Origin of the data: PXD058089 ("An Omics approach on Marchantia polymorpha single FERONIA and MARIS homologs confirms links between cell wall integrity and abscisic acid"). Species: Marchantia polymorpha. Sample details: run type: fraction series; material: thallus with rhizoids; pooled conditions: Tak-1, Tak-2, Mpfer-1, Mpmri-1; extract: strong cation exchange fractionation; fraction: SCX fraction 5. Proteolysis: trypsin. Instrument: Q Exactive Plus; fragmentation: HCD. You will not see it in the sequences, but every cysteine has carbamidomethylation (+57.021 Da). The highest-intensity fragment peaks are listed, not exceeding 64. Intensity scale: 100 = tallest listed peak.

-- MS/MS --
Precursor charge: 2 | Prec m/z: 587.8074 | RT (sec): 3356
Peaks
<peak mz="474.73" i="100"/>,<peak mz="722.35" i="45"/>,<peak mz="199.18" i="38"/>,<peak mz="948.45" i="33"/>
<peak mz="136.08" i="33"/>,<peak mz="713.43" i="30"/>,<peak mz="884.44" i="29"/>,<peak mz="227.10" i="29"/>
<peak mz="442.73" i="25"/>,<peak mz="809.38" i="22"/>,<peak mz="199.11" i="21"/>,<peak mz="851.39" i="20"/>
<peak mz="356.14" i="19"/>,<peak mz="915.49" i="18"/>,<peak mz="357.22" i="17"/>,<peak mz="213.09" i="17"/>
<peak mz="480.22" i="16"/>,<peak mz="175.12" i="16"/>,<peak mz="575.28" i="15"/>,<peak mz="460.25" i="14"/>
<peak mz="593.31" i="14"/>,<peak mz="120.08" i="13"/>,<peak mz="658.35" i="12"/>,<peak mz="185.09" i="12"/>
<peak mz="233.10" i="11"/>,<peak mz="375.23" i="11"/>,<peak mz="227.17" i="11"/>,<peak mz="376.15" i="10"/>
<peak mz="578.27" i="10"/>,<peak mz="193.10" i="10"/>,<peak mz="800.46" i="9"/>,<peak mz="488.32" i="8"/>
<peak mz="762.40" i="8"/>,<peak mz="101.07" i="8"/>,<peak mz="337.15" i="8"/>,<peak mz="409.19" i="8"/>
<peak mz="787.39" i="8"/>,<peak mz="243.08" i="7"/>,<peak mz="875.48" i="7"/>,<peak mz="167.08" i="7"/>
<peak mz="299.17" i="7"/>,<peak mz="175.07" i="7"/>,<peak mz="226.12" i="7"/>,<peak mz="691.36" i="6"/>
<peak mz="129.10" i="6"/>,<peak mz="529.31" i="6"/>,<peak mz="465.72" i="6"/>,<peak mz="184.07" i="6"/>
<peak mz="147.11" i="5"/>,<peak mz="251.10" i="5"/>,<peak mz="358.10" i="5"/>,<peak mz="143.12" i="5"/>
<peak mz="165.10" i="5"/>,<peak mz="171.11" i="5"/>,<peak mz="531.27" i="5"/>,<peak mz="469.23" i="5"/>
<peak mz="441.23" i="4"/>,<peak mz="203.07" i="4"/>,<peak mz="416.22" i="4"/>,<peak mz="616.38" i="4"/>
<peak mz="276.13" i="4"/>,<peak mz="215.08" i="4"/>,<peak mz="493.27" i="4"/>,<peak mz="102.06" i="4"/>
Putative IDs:
1. ILPEEIASM[Oxidation]R	90%
Precursor error: -5.2 ppm; Intensity explained: 48%; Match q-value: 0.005; Stretches of unproven order: S8-M9
Peak annotations:
y1	175.12
y3	409.19
y4	480.22
y5	593.31
y6	722.35
y7	851.39
y8	948.45
y8++	474.73
y9++	531.27
b2	227.17
y4-CH4SO	416.22
y5-CH4SO	529.31
y6-CH4SO	658.35
y7-CH4SO	787.39
y8-CH4SO	884.44
y8-CH4SO++	442.73
y8-H2O++	465.72
a2	199.18
internal PEE	356.14
internal LPEE	469.23
Imm-E	102.06
Another precursor seems to contribute: EMDSPQLSIR [z=2] - y3 375.23, y4 488.32, y5 616.38, y6 713.43, y7 800.46, y8 915.49